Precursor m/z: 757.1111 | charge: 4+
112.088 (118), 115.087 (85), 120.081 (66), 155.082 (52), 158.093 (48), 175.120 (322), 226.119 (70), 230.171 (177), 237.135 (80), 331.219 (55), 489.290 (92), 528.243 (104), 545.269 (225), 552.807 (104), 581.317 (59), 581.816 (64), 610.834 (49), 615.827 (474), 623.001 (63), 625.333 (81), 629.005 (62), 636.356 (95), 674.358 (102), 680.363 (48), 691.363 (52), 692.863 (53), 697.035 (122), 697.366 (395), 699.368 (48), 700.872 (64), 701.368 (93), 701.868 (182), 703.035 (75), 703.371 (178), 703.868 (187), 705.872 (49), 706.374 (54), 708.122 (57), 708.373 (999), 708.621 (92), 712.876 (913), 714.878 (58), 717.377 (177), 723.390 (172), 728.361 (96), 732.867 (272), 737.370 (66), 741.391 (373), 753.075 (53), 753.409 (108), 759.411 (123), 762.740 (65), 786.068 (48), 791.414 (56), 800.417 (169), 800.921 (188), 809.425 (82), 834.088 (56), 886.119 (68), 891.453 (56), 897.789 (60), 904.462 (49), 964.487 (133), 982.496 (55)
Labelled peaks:
b10-H3PO4++ 615.827
y7 741.391
y1 175.120
y5 545.269
y16-H3PO4++ 13C 800.921
tag ion 230.171
b5 723.390
y16-H3PO4++ 800.417
y10-H3PO4 964.487
imm. R-NH3 112.088
b8++ 552.807
y5-NH3 528.243
b4 636.356
y14-H3PO4++ 701.368
b3 489.290
imm. F 120.081
b9++ 13C 581.816
b9++ 581.317
b12-H3PO4++ 714.878
b1 331.219
y1-NH3 158.093
Rank 1: [+229.1629]-TGTFSPQRGS[+79.9663]PTPSPRPGS[+79.9663]PVPGSER
Est. probability: 60%
Other candidates: [+229.1629]-TGTFSPQRGS[+79.9663]PTPS[+79.9663]PRPGSPVPGSER [30%]
Source protein: GAS2-like protein 1 (Gas2l1, Q8JZP9); Protein's organism: Mus musculus; Precursor neutral mass: 3024.415 Da

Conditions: The sample was taken from Mus musculus. Recorded for this sample: method: TMT labelled, phosphopeptide enrichment, LC-MS/MS. Digestion of the proteins employed trypsin. These are HCD spectra.